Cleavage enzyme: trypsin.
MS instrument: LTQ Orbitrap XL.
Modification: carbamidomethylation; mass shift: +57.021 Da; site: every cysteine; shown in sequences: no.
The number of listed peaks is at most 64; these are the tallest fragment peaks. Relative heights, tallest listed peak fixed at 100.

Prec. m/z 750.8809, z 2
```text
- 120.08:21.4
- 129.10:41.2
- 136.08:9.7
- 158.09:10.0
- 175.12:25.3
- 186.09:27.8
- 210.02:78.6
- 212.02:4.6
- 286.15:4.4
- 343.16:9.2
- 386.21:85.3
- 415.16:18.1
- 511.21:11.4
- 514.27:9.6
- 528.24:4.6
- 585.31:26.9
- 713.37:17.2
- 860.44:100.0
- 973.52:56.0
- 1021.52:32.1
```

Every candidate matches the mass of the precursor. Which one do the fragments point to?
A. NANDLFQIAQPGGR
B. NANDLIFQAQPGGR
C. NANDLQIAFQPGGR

B - NANDLIFQAQPGGR. Matching b and y ions: 8 for A, 10 for B and 7 for C.

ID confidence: high
Explained peaks: 120.08 = F immonium; 158.09 = a2; 175.12 = y1; 186.09 = b2; 343.16 = int. NDL; 386.21 = y4; 415.16 = b4; 511.21 = b5-NH3; 514.27 = y5; 528.24 = b5; 585.31 = y6; 713.37 = y7; 860.44 = y8; 973.52 = y9